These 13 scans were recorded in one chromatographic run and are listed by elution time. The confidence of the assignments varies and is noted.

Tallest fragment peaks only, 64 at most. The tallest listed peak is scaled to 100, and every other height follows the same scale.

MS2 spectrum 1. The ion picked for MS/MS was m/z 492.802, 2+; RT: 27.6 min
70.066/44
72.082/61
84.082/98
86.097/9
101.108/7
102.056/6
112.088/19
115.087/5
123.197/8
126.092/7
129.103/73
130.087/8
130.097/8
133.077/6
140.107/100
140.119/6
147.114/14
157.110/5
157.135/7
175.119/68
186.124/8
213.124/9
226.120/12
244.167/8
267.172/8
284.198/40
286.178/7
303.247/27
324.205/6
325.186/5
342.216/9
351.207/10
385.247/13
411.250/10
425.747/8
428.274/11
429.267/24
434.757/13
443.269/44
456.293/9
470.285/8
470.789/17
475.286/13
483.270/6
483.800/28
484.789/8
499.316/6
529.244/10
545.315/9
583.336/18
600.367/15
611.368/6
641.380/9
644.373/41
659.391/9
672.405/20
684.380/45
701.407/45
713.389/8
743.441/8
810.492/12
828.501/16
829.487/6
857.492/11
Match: VK[+56.0262]TTAPRR
Match confidence: fairly high, 90%
Modified residues: propionylation on K2
Chemical formula: C42H77N15O12
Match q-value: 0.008
Interpreted peaks: 175.119 is y1 | 72.082 is Imm-V | 701.407 is y6 | 684.380 is y6-17 | 70.066 is Imm-P | 443.269 is y7^2+ | 284.198 is b2 | 483.800 is prec-18^2+ | 112.088 is Imm-R-17 | 583.336 is y5-17 | 600.367 is y5 | 385.247 is b3 | 434.757 is y7-17^2+ | 810.492 is b7 | 428.274 is y3 | 351.207 is y6^2+ | 411.250 is y3-17 | 267.172 is b2-17 | 286.178 is internal K[+56.0262]T | 499.316 is y4 | 157.110 is y1-18

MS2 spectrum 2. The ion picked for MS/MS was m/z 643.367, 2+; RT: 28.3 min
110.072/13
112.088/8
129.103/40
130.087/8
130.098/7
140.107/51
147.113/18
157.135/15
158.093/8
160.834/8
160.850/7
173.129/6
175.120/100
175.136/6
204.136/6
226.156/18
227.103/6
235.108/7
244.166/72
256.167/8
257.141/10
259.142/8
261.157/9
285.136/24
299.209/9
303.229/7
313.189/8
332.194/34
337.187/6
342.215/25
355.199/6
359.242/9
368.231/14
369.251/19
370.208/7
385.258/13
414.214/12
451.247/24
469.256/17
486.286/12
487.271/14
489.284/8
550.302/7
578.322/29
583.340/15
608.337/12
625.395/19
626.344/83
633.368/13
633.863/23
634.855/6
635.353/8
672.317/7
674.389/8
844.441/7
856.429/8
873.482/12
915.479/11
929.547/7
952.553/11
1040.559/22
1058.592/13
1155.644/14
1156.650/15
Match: KPEAK[+56.0262]KVDAGGK selected as M+2
Match confidence: medium, 80%
Alternatives: KPEAKK[+56.0262]VDAGGK selected as M+2, very low, 10%
Too few site-determining ions to place the modification firmly.
Interpreted peaks, assuming the first: 129.103 is y1-18 | 332.194 is y4 | 578.322 is y11^2+ | 633.863 is prec-17^2+ | 226.156 is b2 | 147.113 is y1 | 1156.650 is y11 13C | 1155.644 is y11 | 633.368 is prec-18^2+ | 1058.592 is y10 | 952.553 is b8 | 261.157 is y3 | 674.389 is y7 | 130.087 is y1-17 | 929.547 is y9 | 355.199 is b3 | 204.136 is y2 | 337.187 is b3-18

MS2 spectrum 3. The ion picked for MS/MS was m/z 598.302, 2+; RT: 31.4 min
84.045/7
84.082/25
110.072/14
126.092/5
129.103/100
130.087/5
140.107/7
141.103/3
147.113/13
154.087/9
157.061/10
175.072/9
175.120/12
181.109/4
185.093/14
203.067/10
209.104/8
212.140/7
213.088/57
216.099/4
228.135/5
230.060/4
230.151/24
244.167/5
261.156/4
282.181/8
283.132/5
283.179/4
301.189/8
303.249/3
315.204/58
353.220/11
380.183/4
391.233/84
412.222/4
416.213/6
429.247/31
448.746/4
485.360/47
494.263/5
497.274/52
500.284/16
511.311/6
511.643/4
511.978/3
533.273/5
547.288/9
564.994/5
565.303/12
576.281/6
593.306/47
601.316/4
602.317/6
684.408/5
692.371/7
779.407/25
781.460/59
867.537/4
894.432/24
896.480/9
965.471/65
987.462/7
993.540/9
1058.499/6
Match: SDPDPK[+56.0262]APANK
Match confidence: fairly high, 90%
Modified residues: propionylation on K6
Chemical formula: C51H82N14O19
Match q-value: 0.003
Interpreted peaks: 129.103 is y1-18 | 391.233 is y7^2+ | 781.460 is y7 | 497.274 is y9^2+ | 429.247 is y4 | 84.082 is Imm-K-17 | 500.284 is y5 | 147.113 is y1 | 565.303 is internal PDPK[+56.0262]A | 353.220 is internal PK[+56.0262]A | 203.067 is b2 | 896.480 is y8 | 993.540 is y9 | 175.072 is a2 | 130.087 is y1-17 | 494.263 is internal PDPK[+56.0262] | 684.408 is y6 | 412.222 is y4-17 | 448.746 is y8^2+ | 261.156 is y2

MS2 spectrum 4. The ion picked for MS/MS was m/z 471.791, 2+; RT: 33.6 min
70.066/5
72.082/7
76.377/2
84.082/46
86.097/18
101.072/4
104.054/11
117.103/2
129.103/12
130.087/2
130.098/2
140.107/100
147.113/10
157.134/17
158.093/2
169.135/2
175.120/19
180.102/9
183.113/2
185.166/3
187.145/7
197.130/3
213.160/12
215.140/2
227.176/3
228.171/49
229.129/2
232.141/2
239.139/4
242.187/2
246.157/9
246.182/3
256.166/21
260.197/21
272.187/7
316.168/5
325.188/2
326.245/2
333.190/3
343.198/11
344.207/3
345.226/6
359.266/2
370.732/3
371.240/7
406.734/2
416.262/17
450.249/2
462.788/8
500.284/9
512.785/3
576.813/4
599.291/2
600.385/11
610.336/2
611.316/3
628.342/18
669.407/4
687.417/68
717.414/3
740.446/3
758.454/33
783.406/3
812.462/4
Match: K[+56.0262]ASK[+56.0262]AVAR
Match confidence: fairly high, 90%
Modified residues: propionylation on K1 and propionylation on K4
Chemical formula: C41H75N13O12
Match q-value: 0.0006
Interpreted peaks: 687.417 is y6 | 228.171 is a2 | 758.454 is y7 | 256.166 is b2 | 175.120 is y1 | 416.262 is y4 | 157.134 is a1 | 600.385 is y5 | 343.198 is b3 | 246.157 is y2 | 462.788 is prec-18^2+ | 72.082 is Imm-V | 345.226 is y3 | 239.139 is b2-17 | 669.407 is y6-18 | 740.446 is y7-18 | 325.188 is b3-18 | 229.129 is y2-17 | 158.093 is y1-17

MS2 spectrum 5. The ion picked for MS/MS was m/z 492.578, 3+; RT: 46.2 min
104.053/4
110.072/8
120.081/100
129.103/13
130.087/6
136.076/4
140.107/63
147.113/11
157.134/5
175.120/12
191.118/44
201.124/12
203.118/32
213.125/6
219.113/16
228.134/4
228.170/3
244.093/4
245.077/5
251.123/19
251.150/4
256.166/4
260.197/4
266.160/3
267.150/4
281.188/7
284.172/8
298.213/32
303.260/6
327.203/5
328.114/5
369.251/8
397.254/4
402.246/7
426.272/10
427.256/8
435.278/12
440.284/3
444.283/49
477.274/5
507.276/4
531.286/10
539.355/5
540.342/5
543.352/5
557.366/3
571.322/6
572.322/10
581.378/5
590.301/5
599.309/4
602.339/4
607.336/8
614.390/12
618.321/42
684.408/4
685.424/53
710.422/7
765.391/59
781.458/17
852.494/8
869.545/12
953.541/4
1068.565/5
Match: FMEDTAAEK[+56.0262]LHK
Match confidence: medium, 75%
Interpreted peaks: 120.081 is Imm-F | 251.123 is a2 | 781.458 is y6 | 129.103 is y1-18 | 147.113 is y1 | 427.256 is internal EK[+56.0262]L | 284.172 is y2 | 110.072 is Imm-H | 852.494 is y7 | 710.422 is y5 | 130.087 is y1-17 | 590.301 is y10-18^2+ | 477.274 is y8^2+ | 581.378 is y4 | 1068.565 is y9 | 397.254 is y3 | 104.053 is Imm-M | 267.150 is y2-17 | 953.541 is y8 | 599.309 is y10^2+ | 266.160 is y2-18

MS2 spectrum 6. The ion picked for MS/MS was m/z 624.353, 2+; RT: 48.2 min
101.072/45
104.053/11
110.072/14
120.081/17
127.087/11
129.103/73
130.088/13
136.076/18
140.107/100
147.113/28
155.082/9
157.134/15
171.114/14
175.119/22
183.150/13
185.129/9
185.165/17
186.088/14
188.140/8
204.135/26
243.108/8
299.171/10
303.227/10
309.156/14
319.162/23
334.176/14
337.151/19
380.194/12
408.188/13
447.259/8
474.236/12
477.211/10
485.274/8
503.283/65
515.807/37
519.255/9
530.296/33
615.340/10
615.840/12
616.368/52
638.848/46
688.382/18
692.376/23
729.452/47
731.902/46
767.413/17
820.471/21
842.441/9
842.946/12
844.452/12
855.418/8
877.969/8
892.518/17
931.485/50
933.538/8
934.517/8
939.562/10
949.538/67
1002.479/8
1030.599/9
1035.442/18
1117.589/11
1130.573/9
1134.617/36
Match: IGQGYLIK[+56.0262]DGK
Match confidence: fairly high, 90%
Modified residues: propionylation on K8
Chemical formula: C57H94N14O17
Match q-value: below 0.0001
Interpreted peaks: 129.103 is y1-18 | 949.538 is y8 | 503.283 is y4 | 616.368 is y5 | 729.452 is y6 | 101.072 is Imm-Q | 1134.617 is y10 | 530.296 is y9-18^2+ | 147.113 is y1 | 204.135 is y2 | 319.162 is y3 | 136.076 is Imm-Y | 892.518 is y7 | 171.114 is b2 | 334.176 is internal GYL | 130.088 is y1-17 | 615.840 is prec-17^2+ | 1117.589 is y10-17 | 299.171 is b3 | 519.255 is b5 | 243.108 is internal GQG | 447.259 is internal GYLI | 485.274 is y4-18

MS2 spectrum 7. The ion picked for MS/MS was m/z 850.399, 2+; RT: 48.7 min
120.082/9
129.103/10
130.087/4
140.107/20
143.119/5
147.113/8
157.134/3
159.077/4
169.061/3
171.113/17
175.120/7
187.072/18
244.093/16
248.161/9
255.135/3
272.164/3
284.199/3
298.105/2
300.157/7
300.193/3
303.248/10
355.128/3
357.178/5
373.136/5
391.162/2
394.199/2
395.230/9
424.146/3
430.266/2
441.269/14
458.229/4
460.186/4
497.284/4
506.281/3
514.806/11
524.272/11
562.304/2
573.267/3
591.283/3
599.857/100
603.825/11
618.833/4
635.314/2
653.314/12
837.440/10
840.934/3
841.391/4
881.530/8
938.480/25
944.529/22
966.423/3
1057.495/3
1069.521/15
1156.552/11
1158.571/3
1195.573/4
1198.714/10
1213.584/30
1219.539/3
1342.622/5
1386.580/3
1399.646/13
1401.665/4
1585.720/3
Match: LGEGEGSMTK[+56.0262]EEFTK selected as M+1
Match confidence: fairly high, 90%
Modified residues: propionylation on K10
Chemical formula: C72H115N17O28S
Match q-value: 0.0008
Interpreted peaks: 1213.584 is y10 | 938.480 is y7 | 171.113 is b2 | 244.093 is internal GEG | 1069.521 is y8 | 1399.646 is y12 | 653.314 is y5 | 1156.552 is y9 | 524.272 is y4 | 129.103 is y1-18 | 837.440 is y6 | 395.230 is y3 | 248.161 is y2 | 120.082 is Imm-F | 147.113 is y1 | 300.157 is b3 | 373.136 is internal GEGE | 143.119 is a2 | 1342.622 is y11 | 357.178 is b4 | 130.087 is y1-17 | 841.391 is prec-17^2+ | 1195.573 is y10-18 | 1585.720 is y14 | 272.164 is a3 | 635.314 is y5-18

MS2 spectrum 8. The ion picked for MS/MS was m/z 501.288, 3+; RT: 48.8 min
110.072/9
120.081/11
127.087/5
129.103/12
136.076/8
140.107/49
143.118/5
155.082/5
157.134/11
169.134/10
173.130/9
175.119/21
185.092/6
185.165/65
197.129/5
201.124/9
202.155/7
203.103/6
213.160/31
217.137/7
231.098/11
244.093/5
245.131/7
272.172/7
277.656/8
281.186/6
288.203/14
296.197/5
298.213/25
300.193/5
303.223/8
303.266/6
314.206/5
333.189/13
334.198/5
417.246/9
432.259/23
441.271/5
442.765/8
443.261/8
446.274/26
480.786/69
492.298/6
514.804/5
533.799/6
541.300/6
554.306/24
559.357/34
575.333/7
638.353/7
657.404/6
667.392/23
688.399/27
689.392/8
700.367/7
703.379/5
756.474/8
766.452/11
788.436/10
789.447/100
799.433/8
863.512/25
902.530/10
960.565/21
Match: LK[+56.0262]QDPPVIHELR selected as M+1
Match confidence: fairly high, 90%
Modified residues: propionylation on K2
Chemical formula: C68H113N19O19
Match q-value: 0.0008
Interpreted peaks: 480.786 is y8^2+ | 863.512 is y7 | 298.213 is b2 | 554.306 is y4 | 432.259 is y7^2+ | 667.392 is y5 | 960.565 is y8 | 175.119 is y1 | 288.203 is y2 | 766.452 is y6 | 110.072 is Imm-H | 417.246 is y3 | 277.656 is y4^2+ | 638.353 is b5 | 541.300 is b4 | 281.186 is b2-17 | 334.198 is y5^2+

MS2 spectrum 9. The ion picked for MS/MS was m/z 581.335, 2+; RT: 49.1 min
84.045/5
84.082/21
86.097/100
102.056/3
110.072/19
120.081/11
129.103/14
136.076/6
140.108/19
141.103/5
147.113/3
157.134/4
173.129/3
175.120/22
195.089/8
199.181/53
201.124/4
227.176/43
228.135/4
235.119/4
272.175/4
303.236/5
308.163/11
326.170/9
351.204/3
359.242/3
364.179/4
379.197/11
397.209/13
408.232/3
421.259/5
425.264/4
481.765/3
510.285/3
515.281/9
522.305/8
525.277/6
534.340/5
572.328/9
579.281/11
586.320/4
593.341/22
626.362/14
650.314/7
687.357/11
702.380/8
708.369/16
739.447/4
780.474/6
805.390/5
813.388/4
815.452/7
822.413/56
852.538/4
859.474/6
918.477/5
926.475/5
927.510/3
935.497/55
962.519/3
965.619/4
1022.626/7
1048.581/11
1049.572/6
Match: ILINDAYK[+56.0262]R
Match confidence: fairly high, 90%
Modified residues: propionylation on K8
Chemical formula: C53H88N14O15
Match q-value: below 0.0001
Interpreted peaks: 86.097 is Imm-L/I | 822.413 is y6 | 935.497 is y7 | 199.181 is a2 | 227.176 is b2 | 175.120 is y1 | 593.341 is y4 | 708.369 is y5 | 1048.581 is y8 | 572.328 is prec-18^2+ | 522.305 is y3 | 136.076 is Imm-Y | 918.477 is y7-17 | 805.390 is y6-17 | 228.135 is internal IN | 359.242 is y2

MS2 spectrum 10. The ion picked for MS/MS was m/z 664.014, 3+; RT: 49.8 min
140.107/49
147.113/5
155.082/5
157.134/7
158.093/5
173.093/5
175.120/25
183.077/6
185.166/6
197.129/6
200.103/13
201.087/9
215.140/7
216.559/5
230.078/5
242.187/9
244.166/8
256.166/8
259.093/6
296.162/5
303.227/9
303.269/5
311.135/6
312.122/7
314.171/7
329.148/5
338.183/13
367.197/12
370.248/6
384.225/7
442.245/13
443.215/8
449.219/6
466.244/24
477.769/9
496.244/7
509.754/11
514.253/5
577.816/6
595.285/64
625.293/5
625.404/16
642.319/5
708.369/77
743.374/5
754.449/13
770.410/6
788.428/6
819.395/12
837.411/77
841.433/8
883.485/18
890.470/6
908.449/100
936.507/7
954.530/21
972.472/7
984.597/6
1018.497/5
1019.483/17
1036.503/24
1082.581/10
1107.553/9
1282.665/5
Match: LKQAK[+56.0262]EEAQAEIEQYR
Match confidence: fairly high, 90%
Modified residues: propionylation on K5
Chemical formula: C86H140N24O30
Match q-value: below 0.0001
Interpreted peaks: 908.449 is y7 | 837.411 is y6 | 708.369 is y5 | 595.285 is y4 | 175.120 is y1 | 1036.503 is y8 | 466.244 is y3 | 954.530 is b8 | 883.485 is b7 | 1019.483 is y8-17 | 625.404 is b5 | 200.103 is internal QA | 338.183 is y2 | 754.449 is b6 | 442.245 is b7^2+ | 819.395 is y6-18 | 509.754 is y8-18^2+ | 1082.581 is b9 | 477.769 is b8^2+ | 242.187 is b2 | 1107.553 is y9 | 201.087 is internal EA | 256.166 is internal AK[+56.0262] | 443.215 is internal K[+56.0262]EE | 314.171 is internal K[+56.0262]E | 384.225 is internal QAK[+56.0262] | 936.507 is b8-18 | 259.093 is internal EE | 183.077 is internal EA-18 | 449.219 is y3-17 | 311.135 is internal EAQ-18 | 370.248 is b3 | 329.148 is internal EAQ | 158.093 is y1-17 | 296.162 is internal K[+56.0262]E-18 | 173.093 is internal EA-28 | 1282.665 is b11 | 514.253 is internal AK[+56.0262]EE | 1018.497 is y8-18

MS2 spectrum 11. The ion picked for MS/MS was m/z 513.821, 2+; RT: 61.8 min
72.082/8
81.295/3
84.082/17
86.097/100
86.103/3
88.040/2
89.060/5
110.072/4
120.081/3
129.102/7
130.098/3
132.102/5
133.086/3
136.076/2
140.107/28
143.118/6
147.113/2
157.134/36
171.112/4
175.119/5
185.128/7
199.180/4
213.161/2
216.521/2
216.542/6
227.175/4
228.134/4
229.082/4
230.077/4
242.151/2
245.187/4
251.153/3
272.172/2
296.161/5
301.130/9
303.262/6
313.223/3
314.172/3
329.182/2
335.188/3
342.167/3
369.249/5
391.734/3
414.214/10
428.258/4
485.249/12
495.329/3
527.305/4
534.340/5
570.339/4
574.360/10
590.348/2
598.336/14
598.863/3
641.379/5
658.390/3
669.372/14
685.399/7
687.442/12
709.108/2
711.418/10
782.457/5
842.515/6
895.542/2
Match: ALK[+56.0262]YHILL
Match confidence: fairly high, 90%
Modified residues: propionylation on K3
Chemical formula: C51H83N11O11
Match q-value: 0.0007
Interpreted peaks: 86.097 is Imm-L/I | 157.134 is a2 | 669.372 is b5 | 598.336 is internal LK[+56.0262]YH | 485.249 is internal K[+56.0262]YH | 414.214 is internal YHI | 301.130 is internal YH | 185.128 is b2 | 842.515 is y6 | 641.379 is a5 | 782.457 is b6 | 132.102 is y1 | 369.249 is b3 | 110.072 is Imm-H | 245.187 is y2 | 227.175 is y2-18 | 391.734 is b6^2+ | 335.188 is b5^2+ | 495.329 is y4 | 658.390 is y5 | 251.153 is internal HI | 136.076 is Imm-Y | 895.542 is b7

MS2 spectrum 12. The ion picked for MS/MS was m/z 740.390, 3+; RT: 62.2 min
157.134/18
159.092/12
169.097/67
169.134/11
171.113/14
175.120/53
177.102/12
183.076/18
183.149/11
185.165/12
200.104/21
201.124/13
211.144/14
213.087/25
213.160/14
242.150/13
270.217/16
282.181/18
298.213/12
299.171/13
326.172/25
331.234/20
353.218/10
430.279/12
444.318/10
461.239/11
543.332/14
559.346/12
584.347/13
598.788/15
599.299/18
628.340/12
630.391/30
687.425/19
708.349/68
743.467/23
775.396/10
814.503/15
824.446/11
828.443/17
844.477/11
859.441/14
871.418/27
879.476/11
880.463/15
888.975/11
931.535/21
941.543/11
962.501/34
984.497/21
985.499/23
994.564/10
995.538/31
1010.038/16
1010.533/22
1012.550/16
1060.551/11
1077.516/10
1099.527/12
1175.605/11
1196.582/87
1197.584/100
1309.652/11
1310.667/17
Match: AQGWQGLKEYDQALADLK[+56.0262]K selected as M+1
Match confidence: very low, 30%
Alternatives: AQGWQGLKEYDQALADLKK[+56.0262] selected as M+1, very low, 10%
Too few site-determining ions to place the modification firmly.
Interpreted peaks, assuming the first: 630.391 is y5 | 743.467 is y6 | 1010.533 is y17^2+ 13C | 200.104 is b2 | 331.234 is y2 | 183.076 is b2-17 | 1010.038 is y17^2+ | 814.503 is y7 | 559.346 is y4 | 159.092 is Imm-W | 824.446 is y14^2+ | 879.476 is y15-18^2+ | 444.318 is y3

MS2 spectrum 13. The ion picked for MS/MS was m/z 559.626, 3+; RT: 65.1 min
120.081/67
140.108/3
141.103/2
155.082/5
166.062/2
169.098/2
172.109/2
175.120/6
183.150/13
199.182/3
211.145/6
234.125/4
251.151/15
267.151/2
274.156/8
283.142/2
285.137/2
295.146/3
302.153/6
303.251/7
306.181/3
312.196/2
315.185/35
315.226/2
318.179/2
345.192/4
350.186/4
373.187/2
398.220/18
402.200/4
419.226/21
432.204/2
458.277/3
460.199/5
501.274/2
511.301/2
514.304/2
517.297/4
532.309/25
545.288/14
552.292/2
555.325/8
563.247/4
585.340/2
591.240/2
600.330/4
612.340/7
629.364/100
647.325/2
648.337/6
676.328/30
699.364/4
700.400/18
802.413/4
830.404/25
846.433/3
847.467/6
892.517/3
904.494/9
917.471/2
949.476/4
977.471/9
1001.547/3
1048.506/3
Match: no confident match

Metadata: The material is from Homo sapiens. Protease for the digest: trypsin. The instrument in this experiment was Q Exactive HF; ions were fragmented by HCD.